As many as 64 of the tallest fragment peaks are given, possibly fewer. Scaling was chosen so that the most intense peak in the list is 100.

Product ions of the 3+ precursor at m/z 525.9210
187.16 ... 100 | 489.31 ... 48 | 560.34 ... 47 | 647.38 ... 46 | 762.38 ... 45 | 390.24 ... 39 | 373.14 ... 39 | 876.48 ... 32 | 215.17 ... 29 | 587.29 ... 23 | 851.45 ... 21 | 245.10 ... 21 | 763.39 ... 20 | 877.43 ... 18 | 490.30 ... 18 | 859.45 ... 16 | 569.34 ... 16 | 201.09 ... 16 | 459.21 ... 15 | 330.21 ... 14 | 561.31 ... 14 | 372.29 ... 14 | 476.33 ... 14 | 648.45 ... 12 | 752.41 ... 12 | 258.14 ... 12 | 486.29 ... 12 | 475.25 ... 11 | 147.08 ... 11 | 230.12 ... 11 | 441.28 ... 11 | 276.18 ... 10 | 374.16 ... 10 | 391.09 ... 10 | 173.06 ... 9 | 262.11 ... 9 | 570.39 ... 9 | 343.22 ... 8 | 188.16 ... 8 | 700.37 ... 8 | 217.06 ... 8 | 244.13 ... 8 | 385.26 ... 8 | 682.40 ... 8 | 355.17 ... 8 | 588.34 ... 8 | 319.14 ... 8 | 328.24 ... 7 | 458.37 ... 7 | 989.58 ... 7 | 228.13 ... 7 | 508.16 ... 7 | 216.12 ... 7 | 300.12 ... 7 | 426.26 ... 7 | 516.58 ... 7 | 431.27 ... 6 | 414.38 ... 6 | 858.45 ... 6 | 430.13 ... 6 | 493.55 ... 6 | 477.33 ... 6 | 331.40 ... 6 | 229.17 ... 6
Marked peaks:
  147.08 y1 +K
  276.18 y2 +E
  390.24 y3 +N
  489.31 y4 +V
  560.34 y5 +A
  647.38 y6 +S
  762.38 y7 +D
  876.48 y8 +N
  989.58 y9 +L
  215.17 b2 +TI
  330.21 b3 +N(deam)
  459.21 b4 +E
  587.29 b5 +Q
  700.37 b6 +L
  258.14 y2-H2O
  858.45 y8-H2O
  859.45 y8-NH3
  486.29 y9-H2O(2+)
  441.28 b4-H2O
  569.34 b5-H2O
  682.40 b6-H2O
  187.16 a2
  431.27 a4
  391.09 y3+i
  490.30 y4+i
  561.31 y5+i
  588.34 b5+i
  648.45 y6+i
  763.39 y7+i
  877.43 y8+i
Peptide candidates:
1. TIN(deam)EQLNDSAVNEK, probability 90%
2. TINEQ(deam)LNDSAVNEK, probability 5%
These differ only in where the modification sits.
Formula: C64H106N18O28
Calculated monoisotopic mass: 1574.7424 Da
Precursor mass error: -0.8 ppm
Intensity explained: 66%
Protein: Uncharacterized protein (Ccel_0835, B8I8H9)
Measured neutral mass: 1574.741 Da
Order not shown by the fragments: T1-I2

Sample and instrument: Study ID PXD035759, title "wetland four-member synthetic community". Recorded for this sample: organism: Ruminiclostridium cellulolyticum + Desulfovibrio vulgaris + Methanospirillum hungatei + Methanosaeta concilii; strain: H10 + Hildenborough + JF-1 + GP6; material: cells (quad-culture cell pellet); medium: modified VM medium with 10 g/L cellulose. Cleaved with trypsin. Fragmentation: HCD; instrument: LTQ Orbitrap Elite. Fragment masses are of low resolution, good to about 0.5 m/z.